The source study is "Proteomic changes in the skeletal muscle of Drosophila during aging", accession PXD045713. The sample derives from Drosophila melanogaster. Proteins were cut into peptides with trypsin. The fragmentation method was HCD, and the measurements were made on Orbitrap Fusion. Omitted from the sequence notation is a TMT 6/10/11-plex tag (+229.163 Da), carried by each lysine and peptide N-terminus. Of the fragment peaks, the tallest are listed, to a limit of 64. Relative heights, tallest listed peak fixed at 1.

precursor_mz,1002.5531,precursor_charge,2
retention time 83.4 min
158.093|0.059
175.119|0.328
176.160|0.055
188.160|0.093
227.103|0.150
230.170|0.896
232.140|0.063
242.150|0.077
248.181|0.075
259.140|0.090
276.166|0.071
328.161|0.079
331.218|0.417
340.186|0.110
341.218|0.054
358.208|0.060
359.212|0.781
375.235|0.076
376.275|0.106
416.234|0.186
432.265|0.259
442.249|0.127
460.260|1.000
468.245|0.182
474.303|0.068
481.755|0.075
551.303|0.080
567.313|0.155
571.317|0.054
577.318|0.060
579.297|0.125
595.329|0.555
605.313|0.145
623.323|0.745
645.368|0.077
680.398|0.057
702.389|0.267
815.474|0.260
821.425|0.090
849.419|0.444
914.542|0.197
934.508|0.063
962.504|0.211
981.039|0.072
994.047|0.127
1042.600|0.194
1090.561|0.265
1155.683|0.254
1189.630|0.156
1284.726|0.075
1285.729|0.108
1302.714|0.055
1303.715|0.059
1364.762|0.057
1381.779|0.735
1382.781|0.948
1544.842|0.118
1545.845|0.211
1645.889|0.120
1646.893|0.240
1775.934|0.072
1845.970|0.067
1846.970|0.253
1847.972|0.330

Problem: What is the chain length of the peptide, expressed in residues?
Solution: 16 residues.

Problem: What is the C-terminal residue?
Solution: Arginine, symbol R.

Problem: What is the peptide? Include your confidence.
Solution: ETYPELQVIGGNVVTR
Confidence in the match: secure, 99%

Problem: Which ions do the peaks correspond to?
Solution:
158.093: y1-NH3
175.119: y1
227.103: internal PE
230.170: intact tag
242.150: internal LQ
259.140: y2-NH3
276.166: y2
328.161: internal GGNV
331.218: a1
340.186: internal PEL
341.218: internal LQV
358.208: y3-NH3
359.212: b1
375.235: y3
432.265: a2
442.249: b2-H2O
460.260: b2
468.245: internal PELQ
474.303: y4
567.313: internal PELQV
571.317: y5-NH3
595.329: a3
605.313: b3-H2O
623.323: b3
645.368: y6
680.398: internal PELQVI
702.389: y7
815.474: y8
821.425: a5
849.419: b5
914.542: y9
934.508: a6
962.504: b6
994.047: p-NH3^2
1042.600: y10
1090.561: b7
1155.683: y11
1189.630: b8
1284.726: y12
1285.729: y12 iso1
1302.714: b9
1303.715: b9 iso1
1364.762: y13-NH3
1381.779: y13
1382.781: y13 iso1
1544.842: y14
1545.845: y14 iso1
1645.889: y15

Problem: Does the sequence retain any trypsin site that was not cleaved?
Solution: Zero missed sites.